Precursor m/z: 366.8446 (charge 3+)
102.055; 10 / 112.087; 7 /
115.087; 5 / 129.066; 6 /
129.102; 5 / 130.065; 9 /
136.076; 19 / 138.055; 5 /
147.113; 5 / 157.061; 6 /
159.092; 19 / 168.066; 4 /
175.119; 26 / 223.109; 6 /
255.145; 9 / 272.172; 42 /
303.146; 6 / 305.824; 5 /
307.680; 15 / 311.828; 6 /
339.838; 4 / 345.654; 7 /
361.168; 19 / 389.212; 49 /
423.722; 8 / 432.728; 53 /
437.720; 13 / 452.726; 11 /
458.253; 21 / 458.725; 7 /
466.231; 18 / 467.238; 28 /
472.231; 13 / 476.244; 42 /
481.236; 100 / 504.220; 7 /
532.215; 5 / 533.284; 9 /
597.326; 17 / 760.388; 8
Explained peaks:
432.728  y6^2
389.212  y5^2
272.172  y2
476.244  y7^2
467.238  y7-H2O^2
175.119  y1
458.253  y3
136.076  imm Y
361.168  prec-NH3^3
159.092  imm W
597.326  y4-NH3
307.680  y4^2
255.145  y2-NH3
423.722  y6-H2O^2
760.388  y5-NH3
112.087  imm R-NH3
Ranking:
1. M(ox)SSYRWPR: 99%
Modified residues: oxidation on M1
Elemental formula: C48H71N15O13S
Monoisotopic mass: 1097.5076 Da
Precursor mass error: +3.9 ppm
Explained intensity: 58%
Bond coverage: 7 of 7
Precursor neutral mass: 1097.512 Da
Order not shown by the fragments: none

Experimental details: Sample source (organism): Homo sapiens. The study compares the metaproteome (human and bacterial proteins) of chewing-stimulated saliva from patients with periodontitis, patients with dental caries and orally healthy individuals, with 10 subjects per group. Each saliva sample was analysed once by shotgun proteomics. Sample details: material: stimulated saliva; extract: LysC and trypsin digest; method: nano-LC C18 reversed phase, Q Exactive HF, top12 DDA HCD. Fragmentation | HCD.